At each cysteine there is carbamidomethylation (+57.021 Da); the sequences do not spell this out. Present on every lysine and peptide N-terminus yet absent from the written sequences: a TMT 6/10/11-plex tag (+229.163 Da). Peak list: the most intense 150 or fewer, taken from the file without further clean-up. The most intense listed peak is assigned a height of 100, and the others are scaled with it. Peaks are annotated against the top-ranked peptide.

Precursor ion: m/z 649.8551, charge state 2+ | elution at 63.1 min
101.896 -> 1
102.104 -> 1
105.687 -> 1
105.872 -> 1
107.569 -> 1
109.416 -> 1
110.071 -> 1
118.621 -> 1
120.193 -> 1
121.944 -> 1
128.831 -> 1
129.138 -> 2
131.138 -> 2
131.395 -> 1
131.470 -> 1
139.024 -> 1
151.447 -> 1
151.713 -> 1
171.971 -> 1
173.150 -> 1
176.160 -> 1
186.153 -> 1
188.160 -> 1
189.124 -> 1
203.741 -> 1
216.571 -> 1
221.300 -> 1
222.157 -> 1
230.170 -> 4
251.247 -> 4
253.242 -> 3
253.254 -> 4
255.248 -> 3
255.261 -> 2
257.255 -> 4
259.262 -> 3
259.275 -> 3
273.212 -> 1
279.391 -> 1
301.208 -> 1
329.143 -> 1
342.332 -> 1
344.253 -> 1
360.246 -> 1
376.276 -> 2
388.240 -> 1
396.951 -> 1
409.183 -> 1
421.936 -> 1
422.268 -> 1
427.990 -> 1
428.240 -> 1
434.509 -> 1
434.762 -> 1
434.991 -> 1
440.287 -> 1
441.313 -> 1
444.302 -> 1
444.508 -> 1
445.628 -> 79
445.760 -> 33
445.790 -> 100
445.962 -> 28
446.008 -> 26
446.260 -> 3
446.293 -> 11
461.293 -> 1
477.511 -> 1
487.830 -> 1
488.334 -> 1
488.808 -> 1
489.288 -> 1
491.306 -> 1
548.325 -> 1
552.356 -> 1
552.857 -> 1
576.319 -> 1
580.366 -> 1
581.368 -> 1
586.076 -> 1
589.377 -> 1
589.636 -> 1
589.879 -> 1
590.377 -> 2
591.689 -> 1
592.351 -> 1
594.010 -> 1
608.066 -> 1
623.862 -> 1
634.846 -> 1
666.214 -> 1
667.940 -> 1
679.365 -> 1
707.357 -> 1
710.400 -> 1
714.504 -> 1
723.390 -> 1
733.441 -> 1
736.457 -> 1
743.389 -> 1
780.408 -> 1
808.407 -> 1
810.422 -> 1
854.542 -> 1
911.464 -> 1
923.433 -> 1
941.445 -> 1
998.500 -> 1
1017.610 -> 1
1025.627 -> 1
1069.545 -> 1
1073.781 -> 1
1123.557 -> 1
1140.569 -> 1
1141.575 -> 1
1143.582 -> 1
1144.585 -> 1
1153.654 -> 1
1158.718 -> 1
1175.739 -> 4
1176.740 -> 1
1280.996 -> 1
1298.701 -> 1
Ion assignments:
m/z 376.276: y(1)
m/z 491.306: y(2)
m/z 592.351: y(3)
m/z 723.390: y(4)
m/z 810.422: y(5)
m/z 911.464: y(6)
m/z 998.500: y(7)
m/z 301.208: b(1)
m/z 388.240: b(2)
m/z 489.288: b(3)
m/z 576.319: b(4)
m/z 707.357: b(5)
m/z 808.407: b(6)
m/z 923.433: b(7)
m/z 273.212: a(1)
m/z 360.246: a(2)
m/z 461.293: a(3)
m/z 548.325: a(4)
m/z 679.365: a(5)
m/z 780.408: a(6)
m/z 1298.701: precursor
m/z 230.170: whole tag
m/z 129.138: tag reporter
m/z 131.138: tag reporter
Match: ASTSMTDK
Chance of being right: 0.60
Other possibilities: another sequence or form (0.40)
Observed mass: 1297.696 Da

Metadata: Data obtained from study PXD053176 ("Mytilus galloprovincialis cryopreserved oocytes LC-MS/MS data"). The sample under study is from Mytilus galloprovincialis. Sample conditions: material: oocytes; multiplexed conditions: seawater control, DMSO 1.5 M, ethylene glycol 1.5 M, each cryoprotectant with flash freezing or monitored slow freezing; fraction: 4. Digestion was done with trypsin. Tandem mass spectra were obtained on LTQ Orbitrap Elite.